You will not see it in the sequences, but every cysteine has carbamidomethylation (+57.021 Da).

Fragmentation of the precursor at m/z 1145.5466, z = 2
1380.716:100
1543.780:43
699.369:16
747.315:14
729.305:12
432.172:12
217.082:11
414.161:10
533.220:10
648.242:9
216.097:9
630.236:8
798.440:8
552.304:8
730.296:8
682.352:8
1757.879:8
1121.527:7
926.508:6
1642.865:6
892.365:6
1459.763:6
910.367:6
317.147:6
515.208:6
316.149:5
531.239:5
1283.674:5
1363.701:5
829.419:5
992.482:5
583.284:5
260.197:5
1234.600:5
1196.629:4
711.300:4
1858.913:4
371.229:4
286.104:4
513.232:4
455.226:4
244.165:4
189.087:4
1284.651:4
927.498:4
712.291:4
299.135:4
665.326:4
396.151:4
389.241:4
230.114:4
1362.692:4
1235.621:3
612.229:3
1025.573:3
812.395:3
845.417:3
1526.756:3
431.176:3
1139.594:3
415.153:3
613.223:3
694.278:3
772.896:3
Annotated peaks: 189.09 a2; 216.10 internal SQ; 217.08 b2; 230.11 internal QT; 260.20 y2; 286.10 b3-18; 299.14 internal TSQ-18; 316.15 internal TDV; 317.15 internal TSQ; 371.23 y3-18; 389.24 y3; 414.16 b4-18; 415.15 b4-17; 432.17 b4; 455.23 internal PSGNV; 515.21 b5-18; 533.22 b5; 552.30 y4; 583.28 internal PSGNVQ; 630.24 b6-18; 648.24 b6; 682.35 y5-17; 699.37 y5; 729.31 b7-18; 730.30 b7-17; 747.32 b7; 798.44 y6; 892.37 b8-18; 910.37 b8; 926.51 y7; 1025.57 y8; 1139.59 y9; 1196.63 y10; 1283.67 y11; 1362.69 y12-18; 1363.70 y12-17; 1380.72 y12; 1526.76 y13-17; 1543.78 y13; 1642.87 y14; 1757.88 y15; 1858.91 y16
Matches:
1. DTSQTDVYPSGNVQVFYELK [99%]
Mods: none
Calculated mass: 2289.0801 Da
Share of listed intensity explained: 82%
Backbone bonds with an ion: 16 of 19
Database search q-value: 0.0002
Protein: Outer membrane protein c (oprC, O66812)
Residues: 405-424
Protein's organism: Aquifex aeolicus
Neutral mass: 2289.079 Da
Specificity: one end was not made by the enzyme

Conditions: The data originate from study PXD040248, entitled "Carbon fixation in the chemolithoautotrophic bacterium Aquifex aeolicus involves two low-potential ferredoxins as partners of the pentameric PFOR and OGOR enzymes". Taxon: Aquifex aeolicus. Sample details: strain: VF5; material: cells; medium: SME mineral medium with thiosulfate under H2/CO2; time: late exponential phase; extract: total protein extract (5% SDS), S-Trap digestion. Peptides were generated by digestion with trypsin. Instrument and fragmentation method: Q Exactive, HCD.